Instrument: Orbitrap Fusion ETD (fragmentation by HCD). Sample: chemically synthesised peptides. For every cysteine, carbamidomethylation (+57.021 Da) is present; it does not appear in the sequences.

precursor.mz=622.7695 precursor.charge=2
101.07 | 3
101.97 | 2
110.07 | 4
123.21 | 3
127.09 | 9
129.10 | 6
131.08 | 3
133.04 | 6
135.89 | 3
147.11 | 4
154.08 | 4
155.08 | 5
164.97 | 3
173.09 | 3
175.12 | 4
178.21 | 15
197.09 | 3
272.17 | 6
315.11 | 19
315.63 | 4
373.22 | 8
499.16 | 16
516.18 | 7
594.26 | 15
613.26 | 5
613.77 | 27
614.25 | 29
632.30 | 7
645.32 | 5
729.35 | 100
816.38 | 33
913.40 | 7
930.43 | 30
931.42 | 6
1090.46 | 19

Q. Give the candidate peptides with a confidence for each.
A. GPCNSPGSDTPR, probability 0.99

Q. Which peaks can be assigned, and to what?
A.
* 127.09 = a2+
* 133.04 = Imm-C(cam)
* 155.08 = b2+
* 175.12 = y1+
* 272.17 = y2+
* 315.11 = b3+
* 373.22 = y3+
* 499.16 = b5-NH3+
* 516.18 = b5+
* 594.26 = y11++
* 613.77 = prec-H2O++
* 614.25 = prec-NH3++
* 632.30 = y6+
* 729.35 = y7+
* 816.38 = y8+
* 913.40 = y9-NH3+
* 930.43 = y9+
* 931.42 = y9+ 13C
* 1090.46 = y10+

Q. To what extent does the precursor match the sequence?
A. By calculation the m/z is 622.7699, which means an error of -0.6 ppm.